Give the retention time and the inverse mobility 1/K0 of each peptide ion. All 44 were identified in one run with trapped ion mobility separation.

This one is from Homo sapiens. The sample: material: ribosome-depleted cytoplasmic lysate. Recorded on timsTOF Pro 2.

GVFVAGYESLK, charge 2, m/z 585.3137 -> 1/K0 0.927, RT 63.3 min
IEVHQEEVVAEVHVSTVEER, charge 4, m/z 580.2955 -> 1/K0 0.901, RT 56.2 min
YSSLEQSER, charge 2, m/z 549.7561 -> 1/K0 0.850, RT 16.5 min
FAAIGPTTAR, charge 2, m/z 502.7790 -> 1/K0 0.810, RT 41.4 min
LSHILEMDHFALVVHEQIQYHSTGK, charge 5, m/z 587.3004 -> 1/K0 0.817, RT 77.2 min
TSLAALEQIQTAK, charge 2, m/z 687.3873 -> 1/K0 0.979, RT 64.7 min
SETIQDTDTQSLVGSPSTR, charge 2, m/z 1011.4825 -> 1/K0 1.112, RT 50.0 min
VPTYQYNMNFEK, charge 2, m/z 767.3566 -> 1/K0 1.019, RT 59.1 min
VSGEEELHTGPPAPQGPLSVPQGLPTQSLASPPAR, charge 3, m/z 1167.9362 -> 1/K0 1.115, RT 83.2 min
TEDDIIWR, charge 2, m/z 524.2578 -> 1/K0 0.834, RT 55.8 min
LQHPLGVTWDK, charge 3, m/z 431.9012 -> 1/K0 0.748, RT 47.2 min
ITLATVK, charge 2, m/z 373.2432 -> 1/K0 0.719, RT 37.7 min
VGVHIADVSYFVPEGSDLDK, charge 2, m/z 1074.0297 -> 1/K0 1.216, RT 84.2 min
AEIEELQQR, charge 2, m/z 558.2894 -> 1/K0 0.865, RT 31.7 min
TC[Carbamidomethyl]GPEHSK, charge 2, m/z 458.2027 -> 1/K0 0.770, RT 2.1 min
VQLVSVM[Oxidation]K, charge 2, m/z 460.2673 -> 1/K0 0.793, RT 38.1 min
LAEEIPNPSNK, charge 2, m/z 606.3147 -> 1/K0 0.880, RT 39.7 min
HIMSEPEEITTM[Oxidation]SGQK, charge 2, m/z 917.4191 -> 1/K0 1.087, RT 36.7 min
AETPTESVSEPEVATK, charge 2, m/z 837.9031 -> 1/K0 1.016, RT 39.5 min
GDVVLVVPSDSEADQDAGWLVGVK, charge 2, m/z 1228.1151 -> 1/K0 1.275, RT 102.3 min
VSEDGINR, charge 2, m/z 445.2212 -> 1/K0 0.766, RT 14.5 min
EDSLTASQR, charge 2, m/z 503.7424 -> 1/K0 0.817, RT 14.0 min
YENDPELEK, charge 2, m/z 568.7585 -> 1/K0 0.864, RT 21.6 min
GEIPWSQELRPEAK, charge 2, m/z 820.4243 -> 1/K0 1.029, RT 59.8 min
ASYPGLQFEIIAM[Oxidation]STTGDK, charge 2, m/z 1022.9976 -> 1/K0 1.178, RT 90.8 min
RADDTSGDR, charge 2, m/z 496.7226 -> 1/K0 0.789, RT 0.0 min
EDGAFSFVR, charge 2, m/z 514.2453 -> 1/K0 0.836, RT 60.8 min
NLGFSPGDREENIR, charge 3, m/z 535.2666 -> 1/K0 0.795, RT 42.6 min
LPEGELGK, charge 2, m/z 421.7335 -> 1/K0 0.765, RT 27.5 min
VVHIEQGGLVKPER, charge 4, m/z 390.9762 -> 1/K0 0.760, RT 33.2 min
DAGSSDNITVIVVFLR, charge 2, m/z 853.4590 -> 1/K0 1.058, RT 105.1 min
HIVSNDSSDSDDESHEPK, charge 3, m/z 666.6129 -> 1/K0 0.902, RT 10.7 min
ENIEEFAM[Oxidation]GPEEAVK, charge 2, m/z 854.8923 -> 1/K0 1.067, RT 64.6 min
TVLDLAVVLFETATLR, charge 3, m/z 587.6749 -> 1/K0 0.906, RT 106.5 min
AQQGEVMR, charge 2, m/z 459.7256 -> 1/K0 0.783, RT 11.8 min
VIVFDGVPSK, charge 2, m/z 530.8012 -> 1/K0 0.841, RT 61.6 min
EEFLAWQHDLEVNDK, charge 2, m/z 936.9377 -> 1/K0 1.136, RT 74.1 min
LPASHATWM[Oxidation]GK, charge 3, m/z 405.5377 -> 1/K0 0.746, RT 23.8 min
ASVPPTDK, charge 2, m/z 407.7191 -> 1/K0 0.731, RT 12.7 min
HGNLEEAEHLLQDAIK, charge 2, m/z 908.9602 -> 1/K0 1.174, RT 76.4 min
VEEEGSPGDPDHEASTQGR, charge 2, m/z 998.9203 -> 1/K0 1.119, RT 15.8 min
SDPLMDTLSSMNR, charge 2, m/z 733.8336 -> 1/K0 0.981, RT 77.9 min
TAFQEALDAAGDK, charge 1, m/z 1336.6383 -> 1/K0 1.370, RT 57.2 min
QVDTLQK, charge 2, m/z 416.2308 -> 1/K0 0.773, RT 13.7 min